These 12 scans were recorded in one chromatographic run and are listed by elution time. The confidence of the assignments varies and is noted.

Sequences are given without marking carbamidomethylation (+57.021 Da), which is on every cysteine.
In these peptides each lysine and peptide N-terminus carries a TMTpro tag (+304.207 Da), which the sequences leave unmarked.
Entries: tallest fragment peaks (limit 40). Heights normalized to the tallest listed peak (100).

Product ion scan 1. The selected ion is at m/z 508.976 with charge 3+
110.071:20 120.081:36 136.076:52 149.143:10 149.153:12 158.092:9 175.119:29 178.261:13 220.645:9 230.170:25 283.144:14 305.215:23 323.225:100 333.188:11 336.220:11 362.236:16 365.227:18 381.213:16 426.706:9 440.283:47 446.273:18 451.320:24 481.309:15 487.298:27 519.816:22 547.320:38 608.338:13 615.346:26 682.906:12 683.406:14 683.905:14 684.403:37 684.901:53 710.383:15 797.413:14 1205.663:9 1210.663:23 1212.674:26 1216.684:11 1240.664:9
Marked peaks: y1 (175.12), y4 (487.30), b3 2+ (519.82), y1-NH3 (158.09), whole tag (305.22)
Suggested sequence: WKDIQAR
Confidence: probable
Formula: C57[13C]14H115N15[15N]4O17

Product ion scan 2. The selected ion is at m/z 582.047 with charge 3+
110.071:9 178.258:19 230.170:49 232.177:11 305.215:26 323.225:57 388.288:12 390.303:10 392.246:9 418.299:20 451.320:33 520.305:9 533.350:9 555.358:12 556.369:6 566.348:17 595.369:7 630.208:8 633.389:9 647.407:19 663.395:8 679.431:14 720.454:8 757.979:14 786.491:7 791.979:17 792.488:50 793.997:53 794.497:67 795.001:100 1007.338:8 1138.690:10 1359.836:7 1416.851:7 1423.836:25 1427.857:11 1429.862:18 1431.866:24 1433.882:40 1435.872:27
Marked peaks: y1 (451.32), y2 (566.35), y3 (679.43), y4 2+ (556.37), b1 (392.25), b2 (520.31), b3 (633.39), b4 2+ (533.35), b6 2+ (647.41), whole tag (305.22)
Suggested sequence: SQLKIDK
Confidence: probable
Formula: C60[13C]21H141N13[15N]6O21

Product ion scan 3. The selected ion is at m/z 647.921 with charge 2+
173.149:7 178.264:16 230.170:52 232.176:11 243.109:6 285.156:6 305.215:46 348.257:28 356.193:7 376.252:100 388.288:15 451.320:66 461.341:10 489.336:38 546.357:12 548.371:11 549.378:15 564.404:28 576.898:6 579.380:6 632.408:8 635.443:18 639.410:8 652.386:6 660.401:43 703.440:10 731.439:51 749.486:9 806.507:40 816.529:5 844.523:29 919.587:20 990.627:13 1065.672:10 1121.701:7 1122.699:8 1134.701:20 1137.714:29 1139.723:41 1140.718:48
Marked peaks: y1 (451.32), y2 (564.40), y3 (635.44), y4 (749.49), y5 (806.51), y6 (919.59), b1 (376.25), b2 (489.34), b3 (546.36), b4 (660.40), b5 (731.44), b6 (844.52), a1 (348.26), a2 (461.34), a4 (632.41), a5 (703.44), a6 (816.53), parent-NH3 2+ (639.41), int(GNA) (243.11), int(IGN) (285.16), int(IGNA) (356.19), whole tag (305.22)
Suggested sequence: AIGNALK
Confidence: confident
Formula: C46[13C]14H105N11[15N]4O15

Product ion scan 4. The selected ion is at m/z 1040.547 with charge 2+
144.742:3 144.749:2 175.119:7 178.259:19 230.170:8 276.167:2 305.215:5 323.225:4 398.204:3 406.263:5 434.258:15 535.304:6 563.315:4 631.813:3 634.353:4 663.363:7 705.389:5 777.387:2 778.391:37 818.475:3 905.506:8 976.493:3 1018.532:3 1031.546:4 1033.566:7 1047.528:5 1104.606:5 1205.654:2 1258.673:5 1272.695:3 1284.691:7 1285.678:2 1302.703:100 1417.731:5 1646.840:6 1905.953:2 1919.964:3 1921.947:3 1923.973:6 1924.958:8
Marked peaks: y1 (175.12), y2 (276.17), y5 (563.32), y6 (634.35), y7 (705.39), y8 (818.48), y9 (905.51), y10 (1033.57), y11 (1104.61), y12 (1205.65), y13 (1302.70), y14 (1417.73), y16 (1646.84), b1 (434.26), b2 (535.30), b3 (663.36), b4 (778.39), b6 (976.49), b7 (1047.53), y13-H2O (1284.69), y13-NH3 (1285.68), a1 (406.26), parent-H2O 2+ (1031.55), int(PTAQ) (398.20), whole tag (305.22)
Suggested sequence: ETQDPTAQSLAASLSTR
Confidence: confident
Formula: C80[13C]7H147N23[15N]2O33

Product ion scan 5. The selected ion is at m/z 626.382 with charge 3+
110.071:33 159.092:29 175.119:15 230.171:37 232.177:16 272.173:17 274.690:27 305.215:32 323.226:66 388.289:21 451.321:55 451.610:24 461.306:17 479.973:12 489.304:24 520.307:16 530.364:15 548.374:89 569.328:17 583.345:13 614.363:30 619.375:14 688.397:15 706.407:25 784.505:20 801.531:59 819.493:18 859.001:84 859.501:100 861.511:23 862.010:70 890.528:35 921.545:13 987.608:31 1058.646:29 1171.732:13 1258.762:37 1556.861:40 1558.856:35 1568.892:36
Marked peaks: y1 (175.12), y2 (272.17), y4 (801.53), y5 (987.61), y6 (1058.65), y7 (1171.73), y8 (1258.76), b2 (520.31), b3 (619.38), b4 (706.41), b5 (819.49), b6 (890.53), y4-NH3 (784.51), b4-H2O (688.40), immonium W (159.09), whole tag (305.22)
Suggested sequence: NTVSLAWPKPR
Confidence: confident
Formula: C74[13C]14H143N19[15N]4O21

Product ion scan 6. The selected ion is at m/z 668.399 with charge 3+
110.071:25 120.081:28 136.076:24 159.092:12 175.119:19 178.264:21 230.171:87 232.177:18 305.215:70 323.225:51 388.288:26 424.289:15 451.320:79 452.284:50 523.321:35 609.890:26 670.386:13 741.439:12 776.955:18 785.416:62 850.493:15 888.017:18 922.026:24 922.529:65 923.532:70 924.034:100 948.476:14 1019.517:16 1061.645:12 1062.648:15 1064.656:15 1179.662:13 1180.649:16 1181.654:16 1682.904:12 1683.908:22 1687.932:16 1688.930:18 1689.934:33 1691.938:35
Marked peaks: y1 (451.32), y5 2+ (609.89), b1 (452.28), b2 (523.32), b3 (670.39), b4 (785.42), b5 (948.48), b6 (1019.52), a1 (424.29), immonium F (120.08), immonium Y (136.08), whole tag (305.22)
Suggested sequence: FAFDYATKK
Confidence: confident
Formula: C77[13C]21H150N14[15N]6O23

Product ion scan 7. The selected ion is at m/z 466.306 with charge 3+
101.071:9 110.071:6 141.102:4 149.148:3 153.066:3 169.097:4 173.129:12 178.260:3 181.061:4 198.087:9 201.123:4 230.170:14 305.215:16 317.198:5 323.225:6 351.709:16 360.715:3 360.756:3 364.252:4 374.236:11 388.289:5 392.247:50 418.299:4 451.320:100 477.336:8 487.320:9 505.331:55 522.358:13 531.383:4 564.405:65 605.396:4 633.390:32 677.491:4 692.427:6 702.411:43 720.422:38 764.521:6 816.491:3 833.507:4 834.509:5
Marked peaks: y1 (451.32), y2 (564.41), y3 (677.49), y4 (764.52), b1 (392.25), b2 (505.33), b3 (633.39), b4 (720.42), b5 (833.51), b2-H2O (487.32), b4-H2O (702.41), a1 (364.25), a2 (477.34), a3 (605.40), a4 (692.43), int(SL-CO) (173.13), int(SL) (201.12), immonium Q (101.07), whole tag (305.22), b5 iso1 (834.51)
Suggested sequence: SLQSLLK
Confidence: confident
Formula: C51[13C]14H115N11[15N]4O17

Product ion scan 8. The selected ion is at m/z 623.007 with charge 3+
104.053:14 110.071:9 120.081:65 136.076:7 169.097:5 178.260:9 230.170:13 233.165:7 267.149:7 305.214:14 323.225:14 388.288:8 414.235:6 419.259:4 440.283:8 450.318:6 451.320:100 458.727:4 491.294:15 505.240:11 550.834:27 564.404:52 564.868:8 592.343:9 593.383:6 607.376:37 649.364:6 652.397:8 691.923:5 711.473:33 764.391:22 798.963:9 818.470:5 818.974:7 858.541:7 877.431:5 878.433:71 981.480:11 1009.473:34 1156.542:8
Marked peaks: y1 (451.32), y2 (564.40), y3 (711.47), y4 (858.54), b1 (491.29), b2 (592.34), b3 (649.36), b4 (764.39), b5 (878.43), b6 (1009.47), b7 (1156.54), a6 (981.48), immonium M (104.05), immonium F (120.08), whole tag (305.21)
Suggested sequence: WTGDNMFFIK
Confidence: confident
Formula: C76[13C]14H133N15[15N]4O21S

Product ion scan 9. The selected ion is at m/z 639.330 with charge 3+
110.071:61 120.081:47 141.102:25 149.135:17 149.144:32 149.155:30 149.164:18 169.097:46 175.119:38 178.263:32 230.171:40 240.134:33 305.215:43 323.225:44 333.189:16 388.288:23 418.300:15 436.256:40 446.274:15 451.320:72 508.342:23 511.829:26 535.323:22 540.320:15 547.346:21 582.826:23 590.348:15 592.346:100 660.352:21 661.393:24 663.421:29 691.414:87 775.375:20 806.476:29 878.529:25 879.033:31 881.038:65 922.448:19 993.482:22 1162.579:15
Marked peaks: y1 (175.12), y3 (333.19), y4 (446.27), b1 (436.26), b2 (535.32), b3 (592.35), b4 (691.41), y6-CH4SO (660.35), y7-CH4SO (775.38), y8-CH4SO (922.45), y9-CH4SO (993.48), a4 (663.42), int(PAA) (240.13), immonium F (120.08), whole tag (305.22)
Suggested sequence: MVGVPAAFDM(+15.99)MLTGR
Confidence: possible
Other possibilities: MVGVPAAFDMM(+15.99)LTGR, possible
These differ only in where the modification sits.

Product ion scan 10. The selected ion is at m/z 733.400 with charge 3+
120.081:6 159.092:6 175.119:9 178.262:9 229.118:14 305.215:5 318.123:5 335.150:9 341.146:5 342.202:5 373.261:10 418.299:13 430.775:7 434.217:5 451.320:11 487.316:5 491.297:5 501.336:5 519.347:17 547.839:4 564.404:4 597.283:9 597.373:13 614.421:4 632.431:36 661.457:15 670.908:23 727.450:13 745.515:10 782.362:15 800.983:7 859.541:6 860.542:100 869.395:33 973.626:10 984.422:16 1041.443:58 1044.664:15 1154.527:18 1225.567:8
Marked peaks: y1 (175.12), y2 (335.15), y3 (434.22), y4 (597.28), y6 (782.36), y7 (869.40), y8 (984.42), y9 (1041.44), y10 (1154.53), y11 (1225.57), b1 (418.30), b2 (519.35), b3 (632.43), b4 (745.52), b5 (860.54), b6 (973.63), b7 (1044.66), y2-NH3 (318.12), b2-H2O (501.34), b3-H2O (614.42), int(LD) (229.12), int(ILD) (342.20), whole tag (305.22)
Suggested sequence: LTILDLALGDSGQYVCR
Confidence: confident
Formula: C90[13C]7H161N23[15N]2O30S

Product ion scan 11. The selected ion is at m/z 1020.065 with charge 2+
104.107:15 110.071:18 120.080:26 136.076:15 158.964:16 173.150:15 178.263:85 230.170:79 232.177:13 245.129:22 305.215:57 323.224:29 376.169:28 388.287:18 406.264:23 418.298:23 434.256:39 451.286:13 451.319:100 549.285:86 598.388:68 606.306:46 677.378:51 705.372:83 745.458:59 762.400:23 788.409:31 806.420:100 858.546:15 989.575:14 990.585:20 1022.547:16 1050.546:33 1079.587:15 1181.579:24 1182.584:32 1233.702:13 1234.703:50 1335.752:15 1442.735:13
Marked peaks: y1 (451.32), y2 (598.39), y3 (745.46), y4 (858.55), y5 (989.58), y7 (1233.70), b1 (434.26), b2 (549.29), b3 (606.31), b4 (705.37), b5 (806.42), b7 (1050.55), b8 (1181.58), b5-H2O (788.41), a1 (406.26), a4 (677.38), a7 (1022.55), int(PF) (245.13), int(PFM) (376.17), immonium F (120.08), whole tag (305.22), b8 iso1 (1182.58)
Suggested sequence: EDGVTPFMIFFK
Confidence: confident
Formula: C85[13C]14H149N15[15N]4O24S

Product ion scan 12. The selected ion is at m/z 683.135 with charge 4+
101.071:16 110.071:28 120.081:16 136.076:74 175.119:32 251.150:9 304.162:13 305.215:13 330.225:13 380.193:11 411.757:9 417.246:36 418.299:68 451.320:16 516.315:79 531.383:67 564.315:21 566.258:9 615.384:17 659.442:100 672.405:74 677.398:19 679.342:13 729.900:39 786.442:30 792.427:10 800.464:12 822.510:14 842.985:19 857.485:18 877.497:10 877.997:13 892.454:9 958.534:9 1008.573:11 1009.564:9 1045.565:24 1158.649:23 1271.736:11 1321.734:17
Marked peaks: y1 (175.12), y2 (304.16), y3 (417.25), y4 (516.32), y5 (615.38), y6 (672.41), y7 (800.46), y8 (857.49), y9 (958.53), y10 (1045.57), y11 (1158.65), y12 (1271.74), b1 (418.30), b2 (531.38), b3 (659.44), b4 (822.51), b6 (1008.57), b9 (1321.73), b10 2+ (729.90), b11 2+ (786.44), b12 2+ (842.99), b13-H2O 2+ (877.50), int(HL) (251.15), int(LEH) (380.19), immonium Q (101.07), immonium H (110.07), immonium Y (136.08), whole tag (305.22), b13-H2O 2+ iso1 (878.00)
Suggested sequence: LLQYADALEHLLSTGQGVVLER
Confidence: confident
Formula: C116[13C]7H202N30[15N]2O37

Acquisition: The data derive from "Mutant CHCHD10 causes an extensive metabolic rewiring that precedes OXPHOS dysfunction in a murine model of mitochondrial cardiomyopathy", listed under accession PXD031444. Organism: Mus musculus. The study asks how mutant CHCHD10 drives metabolic rewiring and the mitochondrial integrated stress response in the heart before bioenergetic failure. Heart tissue from CHCHD10 knock-in mutant mice and wild-type controls was profiled by proteomics. Experimental condition: material: heart. Digestion protease: trypsin. Instrument used: Orbitrap Fusion Lumos. Fragmentation used: HCD.